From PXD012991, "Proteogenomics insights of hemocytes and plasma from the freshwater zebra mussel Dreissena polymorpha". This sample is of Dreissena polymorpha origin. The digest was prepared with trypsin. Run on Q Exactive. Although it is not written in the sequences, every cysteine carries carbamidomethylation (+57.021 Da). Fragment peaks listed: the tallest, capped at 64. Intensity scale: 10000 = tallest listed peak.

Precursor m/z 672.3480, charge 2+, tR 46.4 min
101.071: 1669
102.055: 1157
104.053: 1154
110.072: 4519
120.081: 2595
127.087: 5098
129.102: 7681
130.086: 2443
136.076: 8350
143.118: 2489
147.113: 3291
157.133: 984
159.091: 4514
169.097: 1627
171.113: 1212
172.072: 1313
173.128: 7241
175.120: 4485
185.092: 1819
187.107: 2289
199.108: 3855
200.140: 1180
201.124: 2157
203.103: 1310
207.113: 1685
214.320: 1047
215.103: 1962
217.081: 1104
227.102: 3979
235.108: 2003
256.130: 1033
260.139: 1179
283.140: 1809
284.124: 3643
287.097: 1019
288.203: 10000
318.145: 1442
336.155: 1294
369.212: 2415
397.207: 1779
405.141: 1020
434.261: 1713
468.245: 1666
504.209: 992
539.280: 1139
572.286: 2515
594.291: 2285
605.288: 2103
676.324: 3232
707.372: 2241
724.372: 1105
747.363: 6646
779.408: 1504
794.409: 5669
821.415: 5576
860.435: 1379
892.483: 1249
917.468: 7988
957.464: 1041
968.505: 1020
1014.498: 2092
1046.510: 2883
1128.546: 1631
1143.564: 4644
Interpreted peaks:
imm(E)	102.06
a_2	173.13
y_1	175.12
b_2	201.12
PEG internal	284.12
y_2	288.20
PEGL internal	397.21
PEGLA internal	468.25
PEGLAA internal	539.28
y_11^2	572.29
y_5	605.29
y_6	676.32
y_7	747.36
y_9	917.47
y_10	1046.51
y_11	1143.56
Possible sequences: {"TVPEGLAASDDIR": 0.90}
Intensity explained: 36%
Backbone bonds with an ion: 8 of 12
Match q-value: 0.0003
Source protein: Pre-mRNA-processing factor 19 (DPMN_011832, A0A9D4N2C9)
Position in protein: 198-210
Order not shown by the fragments: T1-V2, G5-L6, S9-D11